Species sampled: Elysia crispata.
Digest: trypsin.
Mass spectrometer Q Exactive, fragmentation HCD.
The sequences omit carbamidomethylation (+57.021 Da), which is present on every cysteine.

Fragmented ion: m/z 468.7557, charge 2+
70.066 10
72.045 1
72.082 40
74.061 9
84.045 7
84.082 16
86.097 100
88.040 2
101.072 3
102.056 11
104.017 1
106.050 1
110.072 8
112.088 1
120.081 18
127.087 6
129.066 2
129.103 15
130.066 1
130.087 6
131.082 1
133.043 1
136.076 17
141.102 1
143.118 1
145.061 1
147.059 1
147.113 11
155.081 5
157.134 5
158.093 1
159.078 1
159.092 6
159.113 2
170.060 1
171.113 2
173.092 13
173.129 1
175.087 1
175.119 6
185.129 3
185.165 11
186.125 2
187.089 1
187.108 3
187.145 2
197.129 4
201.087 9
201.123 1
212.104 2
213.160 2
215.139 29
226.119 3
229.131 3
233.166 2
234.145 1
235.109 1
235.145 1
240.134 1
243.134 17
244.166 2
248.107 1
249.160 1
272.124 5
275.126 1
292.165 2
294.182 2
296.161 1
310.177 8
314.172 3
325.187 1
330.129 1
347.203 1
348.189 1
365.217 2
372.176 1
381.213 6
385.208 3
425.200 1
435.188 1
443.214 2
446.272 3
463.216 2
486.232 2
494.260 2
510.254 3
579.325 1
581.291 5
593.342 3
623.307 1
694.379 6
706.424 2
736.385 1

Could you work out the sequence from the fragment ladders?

Precursor m/z 468.7557 at 2+ works out to 935.497 Da neutral mass.

Take water plus a proton (19.018) as the start and read the y series from the C-terminus:
y1 147.113: +128.095 = K
y2 310.177: +163.064 = Y
y3 381.213: +71.036 = A
y4 510.254: +129.041 = E
y5 581.291: +71.037 = A
y6 694.379: +113.088 = L/I
Going from the last y ion to the whole peptide (MH+): 242.13 = a gap that fits E + L/I, or K + N (order open)

The steps fix [242.13]LAEAYK, where a mass stands for residues that they leave open. Any L could be I.

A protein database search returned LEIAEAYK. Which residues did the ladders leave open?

- LE: calculated 242.127, observed 242.13
Peptide mass: 935.496 Da (calculated).

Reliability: 0.99
Fragment matches: imm. E-18 84.045 | imm. K-17 84.082 | imm. L/I 86.097 | imm. E 102.056 | y1-18 129.103 | y1-17 130.087 | imm. Y 136.076 | y1 147.113 | int IA-28 157.134 | int IA 185.129 | a2 215.139 | int AY 235.109 | b2 243.134 | int AEA 272.124 | y2-18 292.165 | y2 310.177 | y3 381.213 | int IAEA 385.208 | int AEAY 435.188 | y4 510.254 | y5 581.291 | y6 694.379
Looks chimeric with: AELEEAFK (2+), giving b2 201.087 | y2 294.182 | b3 314.172 | y3 365.217 | b4 443.214 | y4 494.260 | y5 623.307 | y6 736.385